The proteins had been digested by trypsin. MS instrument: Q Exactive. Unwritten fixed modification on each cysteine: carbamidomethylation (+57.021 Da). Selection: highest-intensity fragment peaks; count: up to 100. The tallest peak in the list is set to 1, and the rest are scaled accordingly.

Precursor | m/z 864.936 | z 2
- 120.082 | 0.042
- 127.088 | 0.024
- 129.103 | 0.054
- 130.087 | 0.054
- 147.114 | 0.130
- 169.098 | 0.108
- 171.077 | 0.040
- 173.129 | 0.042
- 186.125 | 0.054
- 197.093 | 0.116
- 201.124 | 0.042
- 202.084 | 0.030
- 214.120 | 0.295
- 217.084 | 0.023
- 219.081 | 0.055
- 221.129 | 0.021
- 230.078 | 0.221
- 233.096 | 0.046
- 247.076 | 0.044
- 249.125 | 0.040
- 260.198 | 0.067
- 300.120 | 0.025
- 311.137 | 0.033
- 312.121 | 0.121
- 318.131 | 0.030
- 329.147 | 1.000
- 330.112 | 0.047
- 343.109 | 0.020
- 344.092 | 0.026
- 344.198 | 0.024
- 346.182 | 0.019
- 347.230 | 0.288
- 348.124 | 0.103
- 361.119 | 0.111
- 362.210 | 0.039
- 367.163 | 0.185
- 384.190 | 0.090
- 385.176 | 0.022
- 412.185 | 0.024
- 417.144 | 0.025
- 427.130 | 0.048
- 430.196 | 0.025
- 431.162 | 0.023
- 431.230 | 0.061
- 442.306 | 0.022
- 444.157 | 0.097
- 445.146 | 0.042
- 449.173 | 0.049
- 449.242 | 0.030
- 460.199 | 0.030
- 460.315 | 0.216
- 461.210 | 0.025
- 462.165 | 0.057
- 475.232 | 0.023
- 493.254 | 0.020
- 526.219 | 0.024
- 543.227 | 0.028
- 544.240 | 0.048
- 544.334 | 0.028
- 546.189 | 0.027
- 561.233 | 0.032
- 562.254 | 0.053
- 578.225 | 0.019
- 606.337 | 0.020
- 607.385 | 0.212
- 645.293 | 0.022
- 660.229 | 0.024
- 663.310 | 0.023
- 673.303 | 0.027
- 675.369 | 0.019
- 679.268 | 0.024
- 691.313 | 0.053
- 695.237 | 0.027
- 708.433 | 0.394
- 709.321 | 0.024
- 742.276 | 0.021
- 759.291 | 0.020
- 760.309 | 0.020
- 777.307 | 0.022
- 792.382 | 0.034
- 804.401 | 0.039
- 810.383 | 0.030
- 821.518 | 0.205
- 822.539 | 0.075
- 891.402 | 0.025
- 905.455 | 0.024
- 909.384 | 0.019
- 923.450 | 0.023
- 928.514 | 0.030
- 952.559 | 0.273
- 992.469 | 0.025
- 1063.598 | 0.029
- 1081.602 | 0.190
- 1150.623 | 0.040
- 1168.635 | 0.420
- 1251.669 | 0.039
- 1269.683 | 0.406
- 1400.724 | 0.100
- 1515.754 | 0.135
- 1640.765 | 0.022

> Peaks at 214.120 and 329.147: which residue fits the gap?
The gap is 115.027, which matches aspartate (D), residue mass 115.027.

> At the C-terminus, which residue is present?
The residue is lysine (K).

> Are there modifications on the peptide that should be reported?
No reportable modification.

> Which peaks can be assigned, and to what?
147.114 (y1 +K); 260.198 (y2 +I); 347.230 (y3 +S); 460.315 (y4 +L); 607.385 (y5 +F); 708.433 (y6 +T); 821.518 (y7 +I); 952.559 (y8 +M); 1081.602 (y9 +E); 1168.635 (y10 +S); 1269.683 (y11 +T); 1400.724 (y12 +M); 1515.754 (y13 +D); 214.120 (b2 +VN); 329.147 (b3 +D); 561.233 (b5 +MT); 777.307 (b7 +SE); 129.103 (y1-H2O); 130.087 (y1-NH3); 442.306 (y4-H2O); 1063.598 (y9-H2O); 1150.623 (y10-H2O); 1251.669 (y11-H2O); 197.093 (b2-NH3); 311.137 (b3-H2O); 312.121 (b3-NH3); 543.227 (b5-H2O); 186.125 (a2); 173.129 (int. LS-CO); 201.124 (int. LS); 202.084 (int. ND-CO); 217.084 (int. SE); 219.081 (int. DM-CO); 221.129 (int. TF-CO); 230.078 (int. ND); 233.096 (int. MT); 247.076 (int. DM); 249.125 (int. TF); 300.120 (int. TSE-H2O); 318.131 (int. TSE); 330.112 (int. DMT-H2O); 344.198 (int. ITF-H2O); 346.182 (int. MIT); 348.124 (int. DMT); 361.119 (int. NDM); 362.210 (int. ITF); 449.173 (int. MTSE); 449.242 (int. TFLS); 461.210 (int. SEMI); 462.165 (int. NDMT); 493.254 (int. MITF); 120.082 (imm. F)

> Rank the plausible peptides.
VNDMTSEMITFLSIK
Confidence in the match: confident

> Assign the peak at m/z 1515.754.
Ion y13 is the peak at m/z 1515.754: the last 13 residues (DMTSEMITFLSIK), charge 1+.

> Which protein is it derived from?
Thiohydroximate-O-sulfate sulfur/sulfate-lyase (nitrile-forming) NSP1 (NSP1, Q9SDM9), residues 84 to 98 (shared; other genes: 2).

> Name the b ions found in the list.
b2, b3, b5 and b7.